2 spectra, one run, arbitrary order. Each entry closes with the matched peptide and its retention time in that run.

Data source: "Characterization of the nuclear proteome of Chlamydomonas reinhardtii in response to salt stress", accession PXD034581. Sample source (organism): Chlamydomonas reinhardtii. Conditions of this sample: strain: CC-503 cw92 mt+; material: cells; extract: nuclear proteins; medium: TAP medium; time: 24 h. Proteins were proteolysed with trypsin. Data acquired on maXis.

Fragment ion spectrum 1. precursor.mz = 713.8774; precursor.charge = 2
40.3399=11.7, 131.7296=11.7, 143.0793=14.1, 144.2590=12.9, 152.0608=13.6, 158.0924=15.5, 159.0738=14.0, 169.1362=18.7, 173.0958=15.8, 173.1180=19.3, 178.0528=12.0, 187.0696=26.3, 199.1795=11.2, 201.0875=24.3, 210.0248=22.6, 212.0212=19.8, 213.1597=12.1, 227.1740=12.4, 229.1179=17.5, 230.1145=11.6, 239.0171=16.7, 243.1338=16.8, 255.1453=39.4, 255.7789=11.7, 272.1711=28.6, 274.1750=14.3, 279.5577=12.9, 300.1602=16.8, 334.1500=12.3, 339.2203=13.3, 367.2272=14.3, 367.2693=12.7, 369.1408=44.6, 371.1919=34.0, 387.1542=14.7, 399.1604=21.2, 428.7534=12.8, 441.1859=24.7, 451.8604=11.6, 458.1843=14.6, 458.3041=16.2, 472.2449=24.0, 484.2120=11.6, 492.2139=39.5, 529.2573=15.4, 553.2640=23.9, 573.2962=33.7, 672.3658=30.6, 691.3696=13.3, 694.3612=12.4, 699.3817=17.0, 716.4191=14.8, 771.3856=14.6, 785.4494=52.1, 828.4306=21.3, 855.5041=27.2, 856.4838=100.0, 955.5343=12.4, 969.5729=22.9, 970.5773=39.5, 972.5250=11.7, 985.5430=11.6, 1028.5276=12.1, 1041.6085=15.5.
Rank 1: EAADALALVTAEPR
Confidence in the match: very high
Peak assignments:
  272.1711 y2
  472.2449 y4
  573.2962 y5
  672.3658 y6
  785.4494 y7
  856.4838 y8
  428.7534 y8²⁺
  969.5729 y9
  201.0875 b2
  387.1542 b4
  458.1843 b5
  158.0924 y1-NH3
  255.1453 y2-NH3
  369.1408 b4-H2O
  553.2640 b6-H2O
  371.1919 internal-ADAL
Elution time: 58.1 minutes

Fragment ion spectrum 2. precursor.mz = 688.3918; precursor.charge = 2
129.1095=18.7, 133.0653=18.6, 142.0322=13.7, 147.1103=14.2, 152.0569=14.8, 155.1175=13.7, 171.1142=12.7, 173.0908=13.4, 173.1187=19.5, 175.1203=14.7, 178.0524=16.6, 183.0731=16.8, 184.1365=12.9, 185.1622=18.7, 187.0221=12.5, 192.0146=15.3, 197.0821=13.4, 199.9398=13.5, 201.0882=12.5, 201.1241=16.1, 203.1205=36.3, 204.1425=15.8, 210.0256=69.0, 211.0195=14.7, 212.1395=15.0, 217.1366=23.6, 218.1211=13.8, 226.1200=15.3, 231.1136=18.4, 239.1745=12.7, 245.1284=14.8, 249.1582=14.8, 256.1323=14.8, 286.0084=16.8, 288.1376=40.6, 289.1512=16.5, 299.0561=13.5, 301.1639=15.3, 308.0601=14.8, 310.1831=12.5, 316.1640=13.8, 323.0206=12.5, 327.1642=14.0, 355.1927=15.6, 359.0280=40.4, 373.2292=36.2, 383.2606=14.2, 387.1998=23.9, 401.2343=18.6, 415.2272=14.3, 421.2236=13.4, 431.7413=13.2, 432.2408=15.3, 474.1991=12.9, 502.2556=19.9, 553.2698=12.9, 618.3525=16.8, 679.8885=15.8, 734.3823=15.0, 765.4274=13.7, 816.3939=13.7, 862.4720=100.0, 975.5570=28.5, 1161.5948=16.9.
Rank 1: VMGLLPFVSKER
Confidence in the match: very high
Peak assignments:
  175.1203 y1
  618.3525 y5
  765.4274 y6
  862.4720 y7
  431.7413 y7²⁺
  975.5570 y8
  231.1136 b2
  288.1376 b3
  415.2272 y3-NH3
  502.2556 y4-NH3
  203.1205 a2
  679.8885 precursor-NH3²⁺
Elution time: 61.7 minutes